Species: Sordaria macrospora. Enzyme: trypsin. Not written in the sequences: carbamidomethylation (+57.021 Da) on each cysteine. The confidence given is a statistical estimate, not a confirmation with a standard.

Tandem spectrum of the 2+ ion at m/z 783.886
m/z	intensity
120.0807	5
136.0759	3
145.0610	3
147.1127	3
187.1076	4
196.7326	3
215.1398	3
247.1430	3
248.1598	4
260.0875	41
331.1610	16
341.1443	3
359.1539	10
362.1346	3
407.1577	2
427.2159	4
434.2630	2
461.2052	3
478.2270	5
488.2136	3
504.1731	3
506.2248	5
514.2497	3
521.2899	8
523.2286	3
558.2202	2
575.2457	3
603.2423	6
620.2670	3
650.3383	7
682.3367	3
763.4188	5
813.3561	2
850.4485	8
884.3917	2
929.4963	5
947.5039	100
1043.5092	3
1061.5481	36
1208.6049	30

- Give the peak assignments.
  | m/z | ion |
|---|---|
| 147.1127 | y1 |
| 248.1598 | y2 |
| 434.2630 | y4 |
| 521.2899 | y5 |
| 650.3383 | y6 |
| 763.4188 | y7 |
| 850.4485 | y8 |
| 947.5039 | y9 |
| 1061.5481 | y10 |
| 1208.6049 | y11 |
| 145.0610 | b2 |
| 260.0875 | b3 |
| 359.1539 | b4 |
| 506.2248 | b5 |
| 620.2670 | b6 |
| 929.4963 | y9-H2O |
| 341.1443 | b4-H2O |
| 488.2136 | b5-H2O |
| 603.2423 | b6-NH3 |
| 331.1610 | a4 |
| 478.2270 | a5 |
| 187.1076 | internal-SV |
| 247.1430 | internal-VF |
| 427.2159 | internal-PSLE |
| 514.2497 | internal-PSLES |
| 120.0807 | immonium F |

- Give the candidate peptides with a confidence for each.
  SGDVFNPSLESSVTK
P(correct): 99%

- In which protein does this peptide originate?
  5'-nucleotidase (SMACR_07294, A0A8S8ZNS7), residues 88 to 102.

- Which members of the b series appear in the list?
  b2, b3, b4, b5 and b6.

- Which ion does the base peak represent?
  The peak at m/z 947.5039 is y9: the last 9 residues (PSLESSVTK), charge 1+.

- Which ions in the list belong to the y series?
  y1, y2, y4, y5, y6, y7, y8, y9, y10 and y11.